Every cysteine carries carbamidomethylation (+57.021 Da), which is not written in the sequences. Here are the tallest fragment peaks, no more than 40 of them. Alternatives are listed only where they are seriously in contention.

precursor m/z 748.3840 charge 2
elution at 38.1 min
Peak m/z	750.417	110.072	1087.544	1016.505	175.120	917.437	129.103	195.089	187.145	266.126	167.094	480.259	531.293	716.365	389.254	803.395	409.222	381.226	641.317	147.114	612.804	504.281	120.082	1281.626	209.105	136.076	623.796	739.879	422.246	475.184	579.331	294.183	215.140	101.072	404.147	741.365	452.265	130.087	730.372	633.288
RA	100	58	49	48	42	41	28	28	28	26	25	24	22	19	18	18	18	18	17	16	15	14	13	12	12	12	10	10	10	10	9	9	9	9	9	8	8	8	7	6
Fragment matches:
175.120	y1 +R
389.254	y3 +TI
504.281	y4 +D
716.365	y6 +PD
803.395	y7 +S
917.437	y8 +N
1016.505	y9 +V
1087.544	y10 +A
612.804	y11++ +H
1281.626	y12 +G
641.317	y12++
215.140	b2 +TI
409.222	b4 +GH
480.259	b5 +A
579.331	b6 +V
187.145	a2
381.226	a4
452.265	a5
167.094	int GH-CO
195.089	int GH
209.105	int HA
266.126	int GHA
110.072	Imm-H
Plausible peptides:
1. TIGHAVNSPDDTIR - very strong
Mods: none
Molecular formula: C62H102N20O23
Calculated mass: 1494.7427 Da
Intensity explained: 66%
Organism: Candida albicans
Residues whose order the peaks leave open: T1-I2, P9-D10, T12-I13

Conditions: Derived from Candida albicans. Experimental condition: material: isolated mitochondria; extract: FASP trypsin digest. The proteins were cleaved with trypsin. For these measurements the instrument was LTQ Orbitrap Elite and fragmentation was done by HCD.